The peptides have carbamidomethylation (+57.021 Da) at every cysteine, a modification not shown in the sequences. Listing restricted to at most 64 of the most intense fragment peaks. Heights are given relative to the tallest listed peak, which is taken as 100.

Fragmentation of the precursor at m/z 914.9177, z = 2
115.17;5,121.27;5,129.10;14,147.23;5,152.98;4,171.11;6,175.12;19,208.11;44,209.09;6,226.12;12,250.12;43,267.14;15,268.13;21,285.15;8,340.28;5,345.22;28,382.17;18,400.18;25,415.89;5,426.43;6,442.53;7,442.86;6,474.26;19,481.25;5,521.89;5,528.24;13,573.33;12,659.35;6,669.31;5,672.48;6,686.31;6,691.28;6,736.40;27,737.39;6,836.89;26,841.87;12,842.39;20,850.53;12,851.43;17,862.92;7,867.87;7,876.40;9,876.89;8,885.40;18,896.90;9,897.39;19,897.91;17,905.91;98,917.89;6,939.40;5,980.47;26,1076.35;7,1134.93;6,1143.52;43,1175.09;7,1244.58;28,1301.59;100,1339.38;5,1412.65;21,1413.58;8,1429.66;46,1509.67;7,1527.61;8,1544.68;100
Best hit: (ac)-NKDQGTYEDYVEGLR, very strong, 99%
Modified residues: acetylation on the N-terminus
Formula: C78H117N21O30
Calculated mass: 1827.8275 Da
Precursor mass error: -3.6 ppm
Intensity explained: 64%
Protein match: Myosin light polypeptide 6 (MYL6, P60660)
Protein positions: 80-94
Organism: Homo sapiens
Order not fixed by the main ion series: G13-L14
Marked peaks:
* 175.12 = y(1)
* 345.22 = y(3)
* 474.26 = y(4)
* 573.33 = y(5)
* 736.40 = y(6)
* 851.43 = y(7)
* 980.47 = y(8)
* 1143.52 = y(9)
* 1244.58 = y(10)
* 1301.59 = y(11)
* 1429.66 = y(12)
* 1544.68 = y(13)
* 836.89 = y(14)++
* 285.15 = b(2)
* 400.18 = b(3)
* 528.24 = b(4)
* 686.31 = b(6)
* 1412.65 = y(12)-NH3
* 267.14 = b(2)-H2O
* 268.13 = b(2)-NH3
* 382.17 = b(3)-H2O
* 905.91 = precursor-H2O++
* 171.11 = int GL

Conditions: The sample originates from Homo sapiens. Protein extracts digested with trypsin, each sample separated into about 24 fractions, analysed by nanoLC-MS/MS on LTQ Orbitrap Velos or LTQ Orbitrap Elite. Peptides were produced with trypsin as the protease. MS/MS fragmentation: HCD.